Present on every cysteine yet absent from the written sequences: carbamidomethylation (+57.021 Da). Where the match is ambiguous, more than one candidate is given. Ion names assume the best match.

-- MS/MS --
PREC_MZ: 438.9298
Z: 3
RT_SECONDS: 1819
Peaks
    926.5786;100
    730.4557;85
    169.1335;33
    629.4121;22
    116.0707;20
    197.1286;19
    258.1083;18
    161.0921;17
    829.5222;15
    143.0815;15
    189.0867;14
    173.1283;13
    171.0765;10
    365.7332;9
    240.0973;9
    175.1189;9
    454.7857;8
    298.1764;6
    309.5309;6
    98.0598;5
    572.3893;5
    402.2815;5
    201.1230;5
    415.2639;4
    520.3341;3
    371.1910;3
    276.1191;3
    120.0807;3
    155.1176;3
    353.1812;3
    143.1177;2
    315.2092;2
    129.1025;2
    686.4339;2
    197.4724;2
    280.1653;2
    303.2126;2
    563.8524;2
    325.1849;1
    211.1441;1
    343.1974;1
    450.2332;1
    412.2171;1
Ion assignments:
a2: 161.0921
PV-28 internal: 169.1335
b2-18: 171.0765
SL-28 internal: 173.1283
y1: 175.1189
b2: 189.0867
PV internal: 197.1286
SL internal: 201.1230
LP internal: 211.1441
b3-18: 258.1083
b3: 276.1191
SLP-18 internal: 280.1653
SLP internal: 298.1764
y2: 303.2126
y6^2: 315.2092
y7^2: 365.7332
b4-18: 371.1910
y3: 402.2815
PVTGG internal: 412.2171
y8^2: 415.2639
y9-18^2: 454.7857
y10^2: 520.3341
y11^2: 563.8524
y5: 572.3893
y6: 629.4121
y7: 730.4557
y8: 829.5222
y9: 926.5786
Putative peptide: STSLPVTGGIVKR [firm, 99%]
Modifications: none | Molecular formula: C57H103N17O18 | Precursor mass error: +0.7 ppm | Share of listed intensity explained: 85% | Bonds covered: 10 of 12 | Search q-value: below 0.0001 | From protein: Glutamate synthase [NADH] (SMACR_02431, A0A8S8ZNE8) | Residues the ladder does not order: S1-T2, G9-I10

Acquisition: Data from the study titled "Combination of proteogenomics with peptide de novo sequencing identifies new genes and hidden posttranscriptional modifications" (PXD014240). Source organism: Sordaria macrospora. Conditions of this sample: strain: R19027 (wild type); genotype: wild type; genome: PRJNA391581; material: mycelium; time: 7 days; medium: BMM liquid medium; method: trypsin digestion, pH 8. Protein cleavage by trypsin.